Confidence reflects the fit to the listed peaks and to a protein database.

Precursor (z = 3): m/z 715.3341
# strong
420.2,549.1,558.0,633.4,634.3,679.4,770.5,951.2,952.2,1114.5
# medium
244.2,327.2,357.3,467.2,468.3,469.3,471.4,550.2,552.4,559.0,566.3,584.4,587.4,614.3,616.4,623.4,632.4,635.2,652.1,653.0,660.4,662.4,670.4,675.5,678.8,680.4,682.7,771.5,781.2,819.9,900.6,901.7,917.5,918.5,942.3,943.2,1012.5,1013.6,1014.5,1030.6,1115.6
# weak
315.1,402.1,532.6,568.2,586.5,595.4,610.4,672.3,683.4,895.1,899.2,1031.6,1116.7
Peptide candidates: {"EITQDTNDITY(+79.97)ADLNLPK": "98%"}
PTMs: phosphorylation on Y11; Theoretical neutral mass: 2142.9722 Da; Error: +3.8 ppm; Explained intensity: 41%; Cleavages seen: 9 of 17; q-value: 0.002
Ion assignments:
y2: 244.2
y3: 357.3
y4: 471.4
y9++: 558.0
y5: 584.4
b5: 587.4
a6: 660.4
b6-H2O: 670.4
b11-H2O++: 678.8
y7: 770.5
y7 isotope: 771.5
b8: 917.5
b8 isotope: 918.5
b16++: 951.2
b9-H2O: 1012.5
y8: 1013.6
y8 isotope: 1014.5
b9: 1030.6
b9 isotope: 1031.6
y9: 1114.5
y9 isotope: 1115.6

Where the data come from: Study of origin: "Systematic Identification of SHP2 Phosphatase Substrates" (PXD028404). The specimen is from Homo sapiens. Recorded for this sample: strain: HEK293 SHP2 knockout; material: cells; genotype: SHP2 C459S/D425A substrate-trapping mutant; treatment: EGF; extract: SHP2 substrate-trap immunoprecipitation, PolyMAC phosphopeptide enrichment. The digest was prepared with trypsin. Fragmentation by CID; spectra measured on LTQ Orbitrap Velos. Fragment tolerance: 0.5 m/z.